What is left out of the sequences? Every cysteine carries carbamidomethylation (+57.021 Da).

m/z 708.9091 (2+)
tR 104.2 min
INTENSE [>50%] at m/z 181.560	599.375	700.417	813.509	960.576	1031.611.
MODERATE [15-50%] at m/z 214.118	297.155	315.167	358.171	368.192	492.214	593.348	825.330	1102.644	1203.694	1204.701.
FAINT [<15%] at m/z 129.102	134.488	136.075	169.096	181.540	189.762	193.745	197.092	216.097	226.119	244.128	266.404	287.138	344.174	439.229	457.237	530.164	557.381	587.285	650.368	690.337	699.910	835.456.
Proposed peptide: VNTAAFLTPLELK 0.99
PTMs: none
Chemical formula: C66H109N15O19
Precursor mass error: +0.9 ppm
Bond coverage: 7 of 12
Protein: CD2-associated protein (Cd2ap, Q9JLQ0)
Protein positions: 556-568
Taxon: Mus musculus
Neutral mass: 1415.804 Da
Order taken from the database: V1-N2, P9-K13
Assigned peaks: 129.102 = y1-18; 197.092 = b2-17; 214.118 = b2; 216.097 = int(NT); 226.119 = int(TAA-18); 244.128 = int(TAA); 297.155 = b3-18; 315.167 = b3; 358.171 = int(NTAA); 368.192 = b4-18; 439.229 = b5-18; 457.237 = b5; 587.285 = b6-17; 593.348 = y11-18^2+; 599.375 = y5; 650.368 = y12-18^2+; 699.910 = prec-18^2+; 700.417 = y6; 813.509 = y7; 960.576 = y8; 1031.611 = y9; 1102.644 = y10; 1203.694 = y11; 1204.701 = y11 iso1

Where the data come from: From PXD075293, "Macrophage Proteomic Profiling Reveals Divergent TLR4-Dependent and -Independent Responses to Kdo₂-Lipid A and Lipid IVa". organism=Mus musculus. Protein digestion was performed with trypsin. Acquisition details: instrument LTQ Orbitrap Elite, fragmentation HCD.